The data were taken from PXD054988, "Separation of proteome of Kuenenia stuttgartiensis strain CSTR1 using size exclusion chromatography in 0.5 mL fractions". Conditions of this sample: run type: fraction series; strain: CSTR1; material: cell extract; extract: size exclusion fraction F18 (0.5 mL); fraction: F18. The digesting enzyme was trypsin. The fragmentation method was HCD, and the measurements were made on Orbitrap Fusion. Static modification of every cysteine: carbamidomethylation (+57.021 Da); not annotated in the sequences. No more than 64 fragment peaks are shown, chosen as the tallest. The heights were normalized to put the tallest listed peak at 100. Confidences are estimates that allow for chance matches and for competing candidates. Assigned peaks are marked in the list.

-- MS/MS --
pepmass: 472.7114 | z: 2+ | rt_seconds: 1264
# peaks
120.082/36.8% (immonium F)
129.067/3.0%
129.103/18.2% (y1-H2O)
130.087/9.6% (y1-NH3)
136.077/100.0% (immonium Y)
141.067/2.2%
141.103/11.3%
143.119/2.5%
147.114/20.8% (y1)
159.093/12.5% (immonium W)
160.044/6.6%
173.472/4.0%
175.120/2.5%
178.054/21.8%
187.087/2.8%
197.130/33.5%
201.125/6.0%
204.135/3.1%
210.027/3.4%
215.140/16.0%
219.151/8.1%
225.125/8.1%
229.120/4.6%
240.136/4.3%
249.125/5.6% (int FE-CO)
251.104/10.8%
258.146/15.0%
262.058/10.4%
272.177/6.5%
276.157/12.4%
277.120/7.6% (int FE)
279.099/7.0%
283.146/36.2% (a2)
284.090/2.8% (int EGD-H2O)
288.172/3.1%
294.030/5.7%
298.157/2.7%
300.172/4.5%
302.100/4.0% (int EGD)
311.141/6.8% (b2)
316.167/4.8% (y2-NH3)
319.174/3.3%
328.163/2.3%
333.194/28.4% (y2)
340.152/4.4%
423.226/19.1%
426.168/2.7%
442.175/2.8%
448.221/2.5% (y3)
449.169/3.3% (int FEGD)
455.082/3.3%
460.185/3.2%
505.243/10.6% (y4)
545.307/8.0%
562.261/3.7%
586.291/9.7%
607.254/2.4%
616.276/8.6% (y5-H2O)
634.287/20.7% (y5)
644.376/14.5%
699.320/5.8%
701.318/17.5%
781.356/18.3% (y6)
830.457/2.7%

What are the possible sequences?
YFEGDWK
Reliability: almost certain

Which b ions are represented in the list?
b2.

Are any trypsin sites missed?
The peptide contains none.

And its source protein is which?
Hydrazine synthase subunit alpha (kuste2861, Q1Q0T2, Kuenenia stuttgartiensis), residues 176 to 182.

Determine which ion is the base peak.
You are looking at immonium Y at m/z 136.077, which corresponds to the immonium ion of tyrosine.